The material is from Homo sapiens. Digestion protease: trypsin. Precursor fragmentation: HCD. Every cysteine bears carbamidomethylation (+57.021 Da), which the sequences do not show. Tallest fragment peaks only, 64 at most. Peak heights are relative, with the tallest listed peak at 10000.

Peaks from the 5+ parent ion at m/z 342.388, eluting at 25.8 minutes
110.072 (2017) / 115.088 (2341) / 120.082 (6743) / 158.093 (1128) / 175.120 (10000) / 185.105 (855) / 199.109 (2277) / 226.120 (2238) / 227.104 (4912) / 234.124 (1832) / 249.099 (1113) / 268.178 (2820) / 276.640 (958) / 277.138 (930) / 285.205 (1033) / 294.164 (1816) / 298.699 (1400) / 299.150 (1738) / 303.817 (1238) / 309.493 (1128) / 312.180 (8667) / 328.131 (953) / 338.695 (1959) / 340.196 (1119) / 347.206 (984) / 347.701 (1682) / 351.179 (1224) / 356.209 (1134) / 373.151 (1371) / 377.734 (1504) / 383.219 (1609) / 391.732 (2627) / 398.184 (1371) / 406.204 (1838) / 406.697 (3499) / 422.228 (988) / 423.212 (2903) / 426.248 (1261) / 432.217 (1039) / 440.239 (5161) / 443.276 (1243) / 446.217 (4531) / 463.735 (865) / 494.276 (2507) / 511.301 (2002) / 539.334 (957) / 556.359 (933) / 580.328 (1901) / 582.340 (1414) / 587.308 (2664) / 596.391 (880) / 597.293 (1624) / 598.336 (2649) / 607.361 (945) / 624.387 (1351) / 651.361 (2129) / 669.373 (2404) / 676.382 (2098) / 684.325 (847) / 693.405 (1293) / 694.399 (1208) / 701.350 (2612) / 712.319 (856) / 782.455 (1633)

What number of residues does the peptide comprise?
It has 14 residues.

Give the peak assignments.
y1 175.120; y2 312.180; y3 440.239; y4 587.308; y5 701.350; y5++ 351.179; y7++ 463.735; y7+++ 309.493; b2 285.205; b4 511.301; b5 624.387; b6++ 356.209; b7 782.455; b7++ 391.732; y1-NH3 158.093; y3-H2O 422.228; y3-NH3 423.212; y5-NH3 684.325; y6-NH3++ 406.697; b2-NH3 268.178; b4-NH3 494.276; b5-NH3 607.361; b6-H2O 693.405; b6-H2O++ 347.206; b6-NH3++ 347.701; b7-NH3++ 383.219; a5 596.391; int PE-CO 199.109; int PQ 226.120; int PE 227.104; imm(H) 110.072; imm(F) 120.082

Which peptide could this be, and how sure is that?
KRPEISAPQNFQHR - confident, 99%